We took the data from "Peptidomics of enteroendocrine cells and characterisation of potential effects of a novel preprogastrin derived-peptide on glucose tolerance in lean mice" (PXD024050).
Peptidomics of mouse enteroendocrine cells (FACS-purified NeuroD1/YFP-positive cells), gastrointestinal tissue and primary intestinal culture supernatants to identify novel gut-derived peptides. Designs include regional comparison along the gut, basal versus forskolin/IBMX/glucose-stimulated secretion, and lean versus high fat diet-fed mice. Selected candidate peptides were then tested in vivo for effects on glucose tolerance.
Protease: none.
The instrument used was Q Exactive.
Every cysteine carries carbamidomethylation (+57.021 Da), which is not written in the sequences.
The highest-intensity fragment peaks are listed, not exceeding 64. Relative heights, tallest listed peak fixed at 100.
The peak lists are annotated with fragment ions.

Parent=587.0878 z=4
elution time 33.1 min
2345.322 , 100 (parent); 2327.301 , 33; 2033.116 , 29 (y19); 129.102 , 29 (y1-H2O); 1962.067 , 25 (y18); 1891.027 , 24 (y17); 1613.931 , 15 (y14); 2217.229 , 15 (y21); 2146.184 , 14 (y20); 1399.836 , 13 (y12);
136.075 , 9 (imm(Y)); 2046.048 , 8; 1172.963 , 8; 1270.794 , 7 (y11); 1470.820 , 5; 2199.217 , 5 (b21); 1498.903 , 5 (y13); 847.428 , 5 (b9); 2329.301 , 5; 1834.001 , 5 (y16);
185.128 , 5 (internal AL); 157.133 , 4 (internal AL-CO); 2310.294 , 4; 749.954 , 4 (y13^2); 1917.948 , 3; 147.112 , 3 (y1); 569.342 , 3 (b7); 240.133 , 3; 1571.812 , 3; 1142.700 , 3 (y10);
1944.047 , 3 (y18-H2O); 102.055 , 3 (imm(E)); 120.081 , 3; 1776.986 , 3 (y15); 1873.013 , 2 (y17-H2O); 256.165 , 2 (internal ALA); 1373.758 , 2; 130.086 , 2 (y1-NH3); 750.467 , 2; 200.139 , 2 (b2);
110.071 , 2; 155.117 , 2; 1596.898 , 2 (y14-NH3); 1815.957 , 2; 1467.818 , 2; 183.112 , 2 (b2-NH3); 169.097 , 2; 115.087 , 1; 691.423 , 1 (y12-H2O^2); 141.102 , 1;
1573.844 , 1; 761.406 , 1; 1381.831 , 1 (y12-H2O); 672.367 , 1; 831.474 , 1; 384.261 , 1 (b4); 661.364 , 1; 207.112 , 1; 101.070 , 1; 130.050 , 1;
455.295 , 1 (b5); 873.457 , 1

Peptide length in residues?
The peptide has 22 residues.

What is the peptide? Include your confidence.
KALAAGGYDVEKNNSRIKLGLK, probability 99%

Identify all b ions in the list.
b2, b4, b5, b7, b9 and b21.

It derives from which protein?
Histone H1.5 (H1-5, P43276), residues 64 to 85 (other genes whose proteins hold it: 1).

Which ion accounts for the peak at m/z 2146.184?
Ion y20 is the peak at m/z 2146.184: the last 20 residues (LAAGGYDVEKNNSRIKLGLK), charge 1+.